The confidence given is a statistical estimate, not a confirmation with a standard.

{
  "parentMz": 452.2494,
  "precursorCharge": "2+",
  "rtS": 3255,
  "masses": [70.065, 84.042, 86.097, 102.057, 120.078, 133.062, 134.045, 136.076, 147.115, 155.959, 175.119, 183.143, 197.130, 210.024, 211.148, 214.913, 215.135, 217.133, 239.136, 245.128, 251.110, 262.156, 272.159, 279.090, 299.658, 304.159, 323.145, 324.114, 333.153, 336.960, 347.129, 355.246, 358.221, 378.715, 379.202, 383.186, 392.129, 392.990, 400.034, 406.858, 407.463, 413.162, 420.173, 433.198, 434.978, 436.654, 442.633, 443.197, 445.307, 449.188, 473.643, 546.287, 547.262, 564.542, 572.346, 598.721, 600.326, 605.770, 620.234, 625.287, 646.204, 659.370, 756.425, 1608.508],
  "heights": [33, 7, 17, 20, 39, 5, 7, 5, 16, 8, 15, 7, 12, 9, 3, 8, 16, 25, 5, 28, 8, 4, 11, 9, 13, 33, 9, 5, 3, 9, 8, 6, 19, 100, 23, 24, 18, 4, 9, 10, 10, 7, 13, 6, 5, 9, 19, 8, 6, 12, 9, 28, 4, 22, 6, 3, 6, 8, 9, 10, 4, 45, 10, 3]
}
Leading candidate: FPILEER (confidence 99%)
Modifications: none | Formula: C42H66N10O12 | Calculated mass: 902.4862 Da | Explained intensity: 44% | Bond coverage: 6 of 6 | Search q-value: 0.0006 | Source protein: ABC transporter (livF, I3R8C5) | Position in protein: 140-146 | Species: Haloferax mediterranei
Identified fragments: 70.065 imm(P) | 86.097 imm(L/I) | 120.078 imm(F) | 175.119 y_1 | 217.133 a_2 | 245.128 b_2 | 304.159 y_2 | 378.715 y_6++ | 433.198 y_3 | 546.287 y_4 | 659.370 y_5 | 756.425 y_6

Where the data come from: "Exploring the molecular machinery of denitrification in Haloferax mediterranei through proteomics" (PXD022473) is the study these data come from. This sample is of Haloferax mediterranei ATCC 33500 origin. The sample: strain: R-4 (ATCC 33500); material: membrane fraction (detergent micelles); genotype: wild type; treatment: anaerobic with 50 mM nitrate (denitrifying); time: 6 days anaerobic incubation; medium: 20% salt water with 0.5% yeast extract; extract: Triton X-100 solubilised membrane proteins; method: reversed-phase peptide LC, positive ESI QTOF, Auto MS/MS. The sample was digested using trypsin. Fragmentation was done with CID.